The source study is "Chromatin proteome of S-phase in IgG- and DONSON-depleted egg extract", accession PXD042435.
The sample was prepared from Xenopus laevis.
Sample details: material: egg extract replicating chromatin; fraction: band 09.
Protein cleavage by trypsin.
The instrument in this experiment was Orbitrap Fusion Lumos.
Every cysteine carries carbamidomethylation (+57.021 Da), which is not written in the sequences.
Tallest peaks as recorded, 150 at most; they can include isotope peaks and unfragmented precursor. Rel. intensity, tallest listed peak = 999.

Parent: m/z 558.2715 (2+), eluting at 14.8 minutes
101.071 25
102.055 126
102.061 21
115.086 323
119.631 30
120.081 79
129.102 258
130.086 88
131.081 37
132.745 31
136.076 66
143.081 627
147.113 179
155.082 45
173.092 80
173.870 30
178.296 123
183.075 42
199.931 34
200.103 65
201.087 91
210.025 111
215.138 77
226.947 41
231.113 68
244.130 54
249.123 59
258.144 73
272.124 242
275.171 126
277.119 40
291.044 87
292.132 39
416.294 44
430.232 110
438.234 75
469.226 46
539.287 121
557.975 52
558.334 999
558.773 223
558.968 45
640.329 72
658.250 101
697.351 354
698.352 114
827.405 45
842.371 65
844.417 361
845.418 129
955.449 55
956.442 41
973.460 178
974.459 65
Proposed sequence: AAEFGTTYQK, 0.99
Mods: none; Chemical formula: C50H74N12O17; Monoisotopic mass: 1114.5295 Da; Error: -0.9 ppm; Intensity explained: 61%; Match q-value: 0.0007; From protein: Albumin-like (LOC121403141, A0A1L8HVA3); Protein positions: 279-288
Assigned peaks: 147.113 y1; 275.171 y2; 438.234 y3; 539.287 y4; 640.329 y5; 697.351 y6; 844.417 y7; 973.460 y8; 143.081 b2; 272.124 b3; 129.102 y1-H2O; 130.086 y1-NH3; 258.144 y2-NH3; 955.449 y8-H2O; 115.086 a2; 244.130 a3; 173.092 int. AE-CO; 183.075 int. AE-H2O; 201.087 int. AE; 249.123 int. EF-CO; 277.119 int. EF; 101.071 imm Q; 102.055 imm E; 120.081 imm F; 136.076 imm Y; 698.352 y6 iso1; 845.418 y7 iso1; 974.459 y8 iso1